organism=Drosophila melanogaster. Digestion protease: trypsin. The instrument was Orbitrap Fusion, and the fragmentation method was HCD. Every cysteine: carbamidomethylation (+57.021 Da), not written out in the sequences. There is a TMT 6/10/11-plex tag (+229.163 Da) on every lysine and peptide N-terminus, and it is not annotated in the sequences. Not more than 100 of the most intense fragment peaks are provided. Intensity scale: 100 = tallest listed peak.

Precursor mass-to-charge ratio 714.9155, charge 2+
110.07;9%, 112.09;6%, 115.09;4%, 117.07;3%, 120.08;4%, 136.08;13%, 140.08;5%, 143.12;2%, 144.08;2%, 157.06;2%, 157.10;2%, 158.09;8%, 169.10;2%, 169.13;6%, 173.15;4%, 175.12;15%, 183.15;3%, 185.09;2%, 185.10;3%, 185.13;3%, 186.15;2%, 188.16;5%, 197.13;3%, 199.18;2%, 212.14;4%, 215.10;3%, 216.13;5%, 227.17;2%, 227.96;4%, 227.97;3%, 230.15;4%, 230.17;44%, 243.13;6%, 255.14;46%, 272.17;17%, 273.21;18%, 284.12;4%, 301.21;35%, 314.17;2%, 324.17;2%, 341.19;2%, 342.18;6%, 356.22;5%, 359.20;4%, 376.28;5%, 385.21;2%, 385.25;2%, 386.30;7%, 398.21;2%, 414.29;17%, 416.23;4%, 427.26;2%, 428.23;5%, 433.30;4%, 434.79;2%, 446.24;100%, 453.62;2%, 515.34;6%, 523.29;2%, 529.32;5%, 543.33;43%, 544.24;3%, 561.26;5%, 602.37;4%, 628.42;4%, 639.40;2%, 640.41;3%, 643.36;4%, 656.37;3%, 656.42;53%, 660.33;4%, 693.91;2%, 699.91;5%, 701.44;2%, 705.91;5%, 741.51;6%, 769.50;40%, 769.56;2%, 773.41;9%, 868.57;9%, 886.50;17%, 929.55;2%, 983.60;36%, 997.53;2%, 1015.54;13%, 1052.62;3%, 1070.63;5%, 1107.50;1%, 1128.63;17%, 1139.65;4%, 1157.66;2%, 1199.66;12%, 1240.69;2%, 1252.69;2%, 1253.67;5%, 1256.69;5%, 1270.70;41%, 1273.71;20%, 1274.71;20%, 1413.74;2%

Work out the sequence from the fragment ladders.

Precursor m/z 714.9155, charge 2+, neutral mass 1427.816 Da.

The y ladder begins at 19.018 (water plus a proton) and is read from the C-terminus:
y1 175.12: +156.10 = R
y2 272.17: +97.05 = P
y3 359.20: +87.03 = S
y4 446.24: +87.04 = S
y5 561.26: +115.02 = D
y6 660.33: +99.07 = V
y7 773.41: +113.08 = L/I
y8 886.50: +113.09 = L/I
y9 1015.54: +129.04 = E
y10 1128.63: +113.09 = L/I
Interval from the last y ion to the full peptide (MH+): 300.19 = A with the terminal +229.16

Take a proton (1.007) as the start and read the b series from the N-terminus:
b1 301.21: +300.20 = A with the terminal +229.16
b2 414.29: +113.08 = L/I
b3 543.33: +129.04 = E
b4 656.42: +113.09 = L/I
b5 769.50: +113.08 = L/I
b6 868.57: +99.07 = V
b7 983.60: +115.03 = D
b8 1070.63: +87.03 = S
b9 1157.66: +87.03 = S
Delta mass, final b ion to full peptide (MH+ minus water): 253.15 = maybe P + R; order not shown

The match is ALELIVDSSPR (calculated mass 1427.819 Da). The steps do not tell L from I, so the letters chosen there are not shown by the ladders.

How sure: near certain
Explained peaks: 175.12 = y1+, 272.17 = y2+, 359.20 = y3+, 446.24 = y4+, 561.26 = y5+, 660.33 = y6+, 773.41 = y7+, 886.50 = y8+, 1015.54 = y9+, 1128.63 = y10+, 301.21 = b1+, 414.29 = b2+, 543.33 = b3+, 656.42 = b4+, 769.50 = b5+, 868.57 = b6+, 983.60 = b7+, 1070.63 = b8+, 1157.66 = b9+, 158.09 = y1-NH3+, 255.14 = y2-NH3+, 341.19 = y3-H2O+, 342.18 = y3-NH3+, 428.23 = y4-H2O+, 544.24 = y5-NH3+, 997.53 = y9-H2O+, 1052.62 = b8-H2O+, 1139.65 = b9-H2O+, 273.21 = a1+, 386.30 = a2+, 515.34 = a3+, 628.42 = a4+, 741.51 = a5+, 705.91 = prec-H2O++, 157.10 = SP-CO internal, 185.09 = SP internal, 199.18 = LI-CO internal, 215.10 = VD internal, 227.17 = LI internal, 243.13 = LE internal, 356.22 = LEL internal, 112.09 = imm(R-NH3), 230.17 = tag ion